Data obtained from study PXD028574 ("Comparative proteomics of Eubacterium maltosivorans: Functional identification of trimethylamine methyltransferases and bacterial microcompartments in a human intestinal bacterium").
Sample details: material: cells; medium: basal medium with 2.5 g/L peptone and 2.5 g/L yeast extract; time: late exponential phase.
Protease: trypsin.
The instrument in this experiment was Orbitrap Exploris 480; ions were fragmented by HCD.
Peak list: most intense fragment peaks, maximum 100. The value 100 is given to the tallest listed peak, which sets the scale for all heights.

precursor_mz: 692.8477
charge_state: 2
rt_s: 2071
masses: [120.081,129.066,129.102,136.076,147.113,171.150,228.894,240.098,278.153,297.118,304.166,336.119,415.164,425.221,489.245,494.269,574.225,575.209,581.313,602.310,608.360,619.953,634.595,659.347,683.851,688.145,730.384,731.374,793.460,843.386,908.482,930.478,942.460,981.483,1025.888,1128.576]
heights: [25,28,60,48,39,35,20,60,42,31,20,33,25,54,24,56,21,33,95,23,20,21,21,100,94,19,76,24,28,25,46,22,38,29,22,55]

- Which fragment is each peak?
  147.11 y1 +K | 278.15 y2 +M | 425.22 y3 +F | 581.31 y5 +GV | 793.46 y7 +VI | 908.48 y8 +D | 1128.58 y10 +GY | 129.10 y1-18 | 240.10 b2-17 | 297.12 b3-17 | 574.23 b5-18 | 575.21 b5-17 | 942.46 b9-18 | 683.85 prec-18^2 | 304.17 internal GVF | 336.12 internal GYD | 120.08 imm(F) | 136.08 imm(Y)

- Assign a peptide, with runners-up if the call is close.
  1) QQGYDVIGVFMK - 99%

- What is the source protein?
  tRNA-specific 2-thiouridylase MnmA (mnmA, A0A4P9C7C0), residues 22 to 33.

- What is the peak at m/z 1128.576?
  The identity of the m/z 1128.576 peak is y10: the last 10 residues (GYDVIGVFMK), charge 1+.

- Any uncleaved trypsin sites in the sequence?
  No, none.